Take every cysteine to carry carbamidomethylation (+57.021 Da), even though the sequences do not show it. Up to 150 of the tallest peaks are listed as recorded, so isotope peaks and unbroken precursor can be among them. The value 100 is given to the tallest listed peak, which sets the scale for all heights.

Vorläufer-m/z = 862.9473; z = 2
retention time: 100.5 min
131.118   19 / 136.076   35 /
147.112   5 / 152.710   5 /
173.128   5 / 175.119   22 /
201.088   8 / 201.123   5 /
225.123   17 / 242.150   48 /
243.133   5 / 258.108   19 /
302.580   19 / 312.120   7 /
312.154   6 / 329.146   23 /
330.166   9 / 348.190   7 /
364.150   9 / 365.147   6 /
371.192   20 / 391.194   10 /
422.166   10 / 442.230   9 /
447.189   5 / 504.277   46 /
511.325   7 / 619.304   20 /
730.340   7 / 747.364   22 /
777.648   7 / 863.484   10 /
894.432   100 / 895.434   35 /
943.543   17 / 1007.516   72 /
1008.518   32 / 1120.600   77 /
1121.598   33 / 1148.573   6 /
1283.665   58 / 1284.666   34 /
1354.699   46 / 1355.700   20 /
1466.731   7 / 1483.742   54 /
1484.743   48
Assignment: IQEAYLIFQDLSER [0.99]
Mods: none; Calculated mass: 1723.8781 Da; Matched intensity: 88%; Cleavages seen: 11 of 13; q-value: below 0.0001; Residues the ladder does not order: I1-Q2, S12-E13
Annotated peaks: 175.119 is y1; 391.194 is y3; 504.277 is y4; 619.304 is y5; 747.364 is y6; 894.432 is y7; 1007.516 is y8; 1120.600 is y9; 1283.665 is y10; 1354.699 is y11; 1483.742 is y12; 242.150 is b2; 371.192 is b3; 442.230 is b4; 730.340 is y6-NH3; 225.123 is b2-NH3; 173.128 is int LS-CO; 201.088 is int EA; 201.123 is int LS; 258.108 is int QE; 312.154 is int LSE-H2O; 329.146 is int QEA; 330.166 is int LSE; 348.190 is int AYL; 364.150 is int EAY; 136.076 is imm Y; 895.434 is y7 isotope; 1008.518 is y8 isotope; 1121.598 is y9 isotope; 1284.666 is y10 isotope; 1355.700 is y11 isotope; 1484.743 is y12 isotope

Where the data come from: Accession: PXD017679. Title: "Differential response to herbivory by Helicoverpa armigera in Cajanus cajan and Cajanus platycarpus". The material is from Cajanus cajan. Experimental condition: material: leaf. For digestion, trypsin was used. Spectrometer: Q Exactive HF.